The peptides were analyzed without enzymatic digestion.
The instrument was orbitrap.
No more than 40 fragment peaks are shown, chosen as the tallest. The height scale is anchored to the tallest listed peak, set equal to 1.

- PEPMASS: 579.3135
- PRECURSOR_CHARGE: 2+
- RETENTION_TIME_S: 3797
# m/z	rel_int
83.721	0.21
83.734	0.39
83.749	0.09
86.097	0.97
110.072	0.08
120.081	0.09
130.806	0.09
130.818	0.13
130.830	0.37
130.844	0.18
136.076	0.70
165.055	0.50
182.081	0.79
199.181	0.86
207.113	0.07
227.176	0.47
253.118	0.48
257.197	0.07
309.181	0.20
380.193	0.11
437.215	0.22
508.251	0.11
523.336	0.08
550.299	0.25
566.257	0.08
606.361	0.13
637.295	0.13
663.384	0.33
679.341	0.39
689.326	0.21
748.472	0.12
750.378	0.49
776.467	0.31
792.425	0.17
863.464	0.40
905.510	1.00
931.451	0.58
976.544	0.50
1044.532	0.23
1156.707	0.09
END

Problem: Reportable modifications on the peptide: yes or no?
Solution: Nope.

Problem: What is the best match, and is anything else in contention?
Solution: ILIEHGLEAY (confidence 99%)

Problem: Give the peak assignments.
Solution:
182.08 → y1
253.12 → y2
689.33 → y6
931.45 → y8
1044.53 → y9
227.18 → b2
606.36 → b5
663.38 → b6
776.47 → b7
905.51 → b8
976.54 → b9
199.18 → a2
748.47 → a7
380.19 → IEH internal
437.22 → IEHG internal
86.10 → immonium L/I
110.07 → immonium H
136.08 → immonium Y

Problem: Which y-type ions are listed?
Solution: y1, y2, y6, y8 and y9.